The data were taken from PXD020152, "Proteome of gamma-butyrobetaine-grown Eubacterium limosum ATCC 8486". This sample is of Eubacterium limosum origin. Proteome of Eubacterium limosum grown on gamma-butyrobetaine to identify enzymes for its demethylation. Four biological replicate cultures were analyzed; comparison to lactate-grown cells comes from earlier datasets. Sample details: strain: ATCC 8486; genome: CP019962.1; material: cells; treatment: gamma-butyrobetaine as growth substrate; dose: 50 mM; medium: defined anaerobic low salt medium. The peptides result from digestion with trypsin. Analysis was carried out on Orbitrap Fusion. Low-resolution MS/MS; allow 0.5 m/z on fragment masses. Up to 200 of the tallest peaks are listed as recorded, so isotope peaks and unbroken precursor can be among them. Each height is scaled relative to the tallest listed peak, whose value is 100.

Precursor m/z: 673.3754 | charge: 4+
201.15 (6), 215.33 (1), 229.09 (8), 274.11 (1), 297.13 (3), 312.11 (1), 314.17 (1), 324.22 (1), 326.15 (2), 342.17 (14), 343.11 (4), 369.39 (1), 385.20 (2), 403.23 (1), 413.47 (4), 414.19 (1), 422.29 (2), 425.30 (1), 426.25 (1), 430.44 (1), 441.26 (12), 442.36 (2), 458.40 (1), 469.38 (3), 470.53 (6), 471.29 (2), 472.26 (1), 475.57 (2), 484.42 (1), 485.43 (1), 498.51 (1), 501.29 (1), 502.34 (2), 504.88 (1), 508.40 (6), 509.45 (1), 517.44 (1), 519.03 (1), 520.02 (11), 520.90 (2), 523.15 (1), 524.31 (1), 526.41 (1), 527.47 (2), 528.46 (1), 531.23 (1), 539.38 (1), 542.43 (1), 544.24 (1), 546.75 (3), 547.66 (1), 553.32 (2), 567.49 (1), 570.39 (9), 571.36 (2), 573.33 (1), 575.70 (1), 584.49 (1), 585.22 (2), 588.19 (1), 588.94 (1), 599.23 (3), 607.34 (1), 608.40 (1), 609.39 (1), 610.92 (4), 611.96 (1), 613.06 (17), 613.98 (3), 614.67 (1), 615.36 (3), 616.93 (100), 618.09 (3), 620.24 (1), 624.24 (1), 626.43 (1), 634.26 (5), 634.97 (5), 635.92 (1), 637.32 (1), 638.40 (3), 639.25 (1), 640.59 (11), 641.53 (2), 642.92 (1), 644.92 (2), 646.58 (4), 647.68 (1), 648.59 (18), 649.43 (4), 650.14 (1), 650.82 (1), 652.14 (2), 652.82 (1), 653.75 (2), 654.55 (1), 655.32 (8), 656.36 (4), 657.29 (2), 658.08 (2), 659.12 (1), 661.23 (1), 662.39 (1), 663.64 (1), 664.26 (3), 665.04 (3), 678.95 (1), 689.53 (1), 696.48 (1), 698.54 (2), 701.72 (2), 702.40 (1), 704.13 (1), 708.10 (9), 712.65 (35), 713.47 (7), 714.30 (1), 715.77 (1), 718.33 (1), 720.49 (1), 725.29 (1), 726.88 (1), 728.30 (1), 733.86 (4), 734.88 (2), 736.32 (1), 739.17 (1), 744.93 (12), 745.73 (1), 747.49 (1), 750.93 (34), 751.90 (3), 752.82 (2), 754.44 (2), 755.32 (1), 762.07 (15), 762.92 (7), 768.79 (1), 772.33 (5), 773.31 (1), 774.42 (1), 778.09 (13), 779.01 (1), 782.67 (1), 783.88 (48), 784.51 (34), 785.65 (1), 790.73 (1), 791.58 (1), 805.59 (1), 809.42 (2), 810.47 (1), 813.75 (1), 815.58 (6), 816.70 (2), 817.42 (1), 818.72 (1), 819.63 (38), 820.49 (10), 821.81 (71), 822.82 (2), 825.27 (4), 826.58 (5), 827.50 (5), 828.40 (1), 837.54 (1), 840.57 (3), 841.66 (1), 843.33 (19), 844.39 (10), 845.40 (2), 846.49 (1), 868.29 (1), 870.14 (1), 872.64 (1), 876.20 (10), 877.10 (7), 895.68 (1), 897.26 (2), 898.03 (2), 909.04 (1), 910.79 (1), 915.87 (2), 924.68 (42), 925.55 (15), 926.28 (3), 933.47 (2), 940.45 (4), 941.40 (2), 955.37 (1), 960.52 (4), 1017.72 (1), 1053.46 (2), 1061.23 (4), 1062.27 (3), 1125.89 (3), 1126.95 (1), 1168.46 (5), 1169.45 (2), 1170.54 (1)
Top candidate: DLLVESDAPLDVQAWVLRPDVVIK
P(correct): 0.50
Other candidates: DLLVESDAPLDVQAWVLRPDVVLK (confidence 0.50)
Neutral mass: 2689.472 Da
Ion assignments (first sequence): 201.15 = a2 | 229.09 = b2 | 342.17 = b3 | 441.26 = b4 | 442.36 = b4 isotope | 520.02 = y9^2 | 570.39 = b5 | 571.36 = b5 isotope | 613.06 = y10^2 | 616.93 = y16^3 | 640.59 = y17^3 | 648.59 = y11^2 | 708.10 = y19^3 | 712.65 = y12^2 | 744.93 = y20-18^3 | 750.93 = y20^3 | 754.44 = b7-18 | 755.32 = b7-18 isotope | 762.07 = y13^2 | 772.33 = b7 | 773.31 = b7 isotope | 783.88 = y21^3 | 819.63 = y14^2 | 821.81 = y22^3 | 826.58 = y7 | 843.33 = b8 | 844.39 = b8 isotope | 876.20 = y15^2 | 924.68 = y16^2 | 940.45 = b9 | 941.40 = b9 isotope | 1053.46 = b10 | 1061.23 = y19^2 | 1168.46 = b11 | 1169.45 = b11 isotope